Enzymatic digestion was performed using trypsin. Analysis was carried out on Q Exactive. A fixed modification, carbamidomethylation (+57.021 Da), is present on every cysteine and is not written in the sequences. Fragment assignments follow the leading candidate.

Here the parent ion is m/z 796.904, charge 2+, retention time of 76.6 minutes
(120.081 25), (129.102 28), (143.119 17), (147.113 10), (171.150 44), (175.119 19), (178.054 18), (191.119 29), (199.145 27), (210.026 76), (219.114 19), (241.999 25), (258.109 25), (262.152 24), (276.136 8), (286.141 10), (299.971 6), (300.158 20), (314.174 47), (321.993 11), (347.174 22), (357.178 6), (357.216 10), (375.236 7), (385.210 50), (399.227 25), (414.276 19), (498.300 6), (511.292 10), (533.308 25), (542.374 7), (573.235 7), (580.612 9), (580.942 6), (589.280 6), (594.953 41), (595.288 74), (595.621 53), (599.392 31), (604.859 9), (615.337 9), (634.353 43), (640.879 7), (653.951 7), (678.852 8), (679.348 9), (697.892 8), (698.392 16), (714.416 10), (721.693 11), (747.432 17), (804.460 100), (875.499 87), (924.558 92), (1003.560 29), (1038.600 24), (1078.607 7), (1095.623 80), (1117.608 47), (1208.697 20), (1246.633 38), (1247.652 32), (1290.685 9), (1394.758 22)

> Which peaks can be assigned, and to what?
120.081 [immonium F], 175.119 [y1], 191.119 [a2], 219.114 [b2], 262.152 [y2], 347.174 [b3], 375.236 [y3], 533.308 [y5], 573.235 [b5-NH3], 634.353 [y6], 678.852 [y13-H2O++], 679.348 [y13-NH3++], 747.432 [y7], 804.460 [y8], 875.499 [y9], 1003.560 [y10], 1117.608 [y11], 1246.633 [y12]

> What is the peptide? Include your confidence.
AFQENQAGLTSALSR
Confidence: very strong, 99%
Looks chimeric with: VVDALGNPIDGKGPIK (2+), giving 147.113 [y1], 199.145 [b2], 314.174 [b3], 385.210 [b4], 414.276 [y4], 599.392 [y6], 714.416 [y7], 924.558 [y9], 1038.600 [y10], 1095.623 [y11], 1208.697 [y12]